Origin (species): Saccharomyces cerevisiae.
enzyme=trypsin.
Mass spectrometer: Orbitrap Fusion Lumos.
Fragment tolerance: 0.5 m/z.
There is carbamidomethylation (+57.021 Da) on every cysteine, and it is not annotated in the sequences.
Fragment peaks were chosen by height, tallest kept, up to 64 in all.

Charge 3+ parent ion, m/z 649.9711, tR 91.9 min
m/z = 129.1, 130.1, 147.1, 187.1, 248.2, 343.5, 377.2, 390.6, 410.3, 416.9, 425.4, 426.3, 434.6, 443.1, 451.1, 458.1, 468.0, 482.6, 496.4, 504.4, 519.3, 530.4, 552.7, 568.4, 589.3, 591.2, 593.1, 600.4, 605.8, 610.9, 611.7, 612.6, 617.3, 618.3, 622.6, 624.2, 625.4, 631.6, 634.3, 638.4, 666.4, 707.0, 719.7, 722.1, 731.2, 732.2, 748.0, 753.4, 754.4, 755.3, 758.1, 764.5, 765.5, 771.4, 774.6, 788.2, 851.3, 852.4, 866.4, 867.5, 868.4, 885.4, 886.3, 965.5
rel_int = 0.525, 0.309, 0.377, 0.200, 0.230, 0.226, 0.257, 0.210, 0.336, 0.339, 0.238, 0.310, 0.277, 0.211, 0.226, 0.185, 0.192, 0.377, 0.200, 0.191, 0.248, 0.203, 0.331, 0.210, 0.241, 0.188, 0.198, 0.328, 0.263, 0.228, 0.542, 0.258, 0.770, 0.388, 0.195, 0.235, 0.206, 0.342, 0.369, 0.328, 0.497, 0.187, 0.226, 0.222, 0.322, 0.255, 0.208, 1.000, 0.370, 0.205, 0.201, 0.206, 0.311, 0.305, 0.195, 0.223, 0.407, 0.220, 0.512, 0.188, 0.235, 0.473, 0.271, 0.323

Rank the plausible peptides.
RALS(ph)LDDLVNHDENEK
Confidence: almost certain, 99%

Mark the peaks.
753.4 → b7-H3PO4
617.3 → precursor-H3PO4³⁺
129.1 → a1 or y1-H2O
666.4 → b12-H3PO4²⁺
885.4 → y7
851.3 → b7
147.1 → y1
754.4 → b7-H3PO4+i
634.3 → y5
410.3 → b4-H3PO4
638.4 → b6-H3PO4
965.5 → b9-H3PO4
426.3 → b7²⁺
771.4 → y6
886.3 → y7+i
377.2 → b7-H3PO4²⁺
519.3 → y4
589.3 → b10²⁺
868.4 → y7-NH3
788.2 → b14-H3PO4²⁺

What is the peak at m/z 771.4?
At m/z 771.4 the ion is y6, which denotes the last 6 residues (HDENEK), charge 1+.

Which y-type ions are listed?
y1, y4, y5, y6 and y7.

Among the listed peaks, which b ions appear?
b7 and b10.